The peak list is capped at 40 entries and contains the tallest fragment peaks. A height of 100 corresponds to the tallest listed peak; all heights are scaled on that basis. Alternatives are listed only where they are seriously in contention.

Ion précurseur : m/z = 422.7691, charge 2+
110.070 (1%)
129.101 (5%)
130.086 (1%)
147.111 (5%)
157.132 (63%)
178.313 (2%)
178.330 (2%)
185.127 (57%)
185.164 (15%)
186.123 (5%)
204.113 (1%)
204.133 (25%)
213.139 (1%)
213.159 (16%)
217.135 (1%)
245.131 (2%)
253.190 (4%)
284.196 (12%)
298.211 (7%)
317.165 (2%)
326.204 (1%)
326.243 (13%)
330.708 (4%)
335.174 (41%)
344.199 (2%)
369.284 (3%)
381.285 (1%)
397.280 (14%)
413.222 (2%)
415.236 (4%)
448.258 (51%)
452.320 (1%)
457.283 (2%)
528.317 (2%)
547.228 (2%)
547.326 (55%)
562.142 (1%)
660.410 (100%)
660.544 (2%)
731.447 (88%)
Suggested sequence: IAIVLMGK
Confidence: very strong
PTMs: none
Molecular formula: C39H73N9O9S
Theoretical neutral mass: 843.5252 Da
Mass error: -1.8 ppm
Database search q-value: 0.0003
Measured neutral mass: 843.524 Da
Residues the ladder does not order: none
Peak identities:
- y1, 147.111
- y2, 204.133
- y3, 335.174
- y4, 448.258
- y5, 547.326
- y6, 660.410
- y6²⁺, 330.708
- y7, 731.447
- b2, 185.127
- b3, 298.211
- b4, 397.280
- y1-H2O, 129.101
- y1-NH3, 130.086
- y2-H2O, 186.123
- y3-H2O, 317.165
- a2, 157.132
- a4, 369.284
- IV-CO internal, 185.164
- IV internal, 213.159
- LM-CO internal, 217.135
- LM internal, 245.131
- AIV internal, 284.196
- IVL internal, 326.243
- VLM internal, 344.199
- IVLM internal, 457.283

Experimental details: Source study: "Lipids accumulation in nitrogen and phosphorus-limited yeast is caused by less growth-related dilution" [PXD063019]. The study's record names Yarrowia lipolytica and Rhodotorula toruloides. Conditions of this sample: strain: IFO0880; material: cells; method: label-free data-dependent acquisition, Orbitrap Fusion Lumos. Enzyme used for proteolysis: trypsin. Tandem mass spectra were obtained by HCD.